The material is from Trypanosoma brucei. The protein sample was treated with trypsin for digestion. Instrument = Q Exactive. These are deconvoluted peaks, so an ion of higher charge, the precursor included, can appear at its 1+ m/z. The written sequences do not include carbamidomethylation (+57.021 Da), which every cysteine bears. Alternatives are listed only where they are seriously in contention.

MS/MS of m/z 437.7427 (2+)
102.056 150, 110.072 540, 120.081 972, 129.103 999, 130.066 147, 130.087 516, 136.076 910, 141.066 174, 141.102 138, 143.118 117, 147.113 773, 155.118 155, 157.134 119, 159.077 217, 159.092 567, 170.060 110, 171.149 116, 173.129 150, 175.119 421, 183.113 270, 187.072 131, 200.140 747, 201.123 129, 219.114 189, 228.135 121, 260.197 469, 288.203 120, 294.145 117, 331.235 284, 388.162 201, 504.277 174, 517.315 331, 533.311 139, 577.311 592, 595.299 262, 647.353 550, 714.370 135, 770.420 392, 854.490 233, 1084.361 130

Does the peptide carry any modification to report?
Modifications to report: none.

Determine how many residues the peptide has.
The peptide is 7 residues long.

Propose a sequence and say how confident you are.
{"NLNSWLK": 0.95}

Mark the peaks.
- 147.113: y(1)
- 260.197: y(2)
- 533.311: y(4)
- 647.353: y(5)
- 228.135: b(2)
- 129.103: y(1)-H2O
- 130.087: y(1)-NH3
- 200.140: a(2)
- 388.162: int. NSW
- 159.092: imm(W)

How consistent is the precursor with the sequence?
The expected m/z is 437.7427, making the error 0.0 ppm.

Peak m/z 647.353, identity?
m/z 647.353 represents y(5), namely the last 5 residues (NSWLK), charge 1+.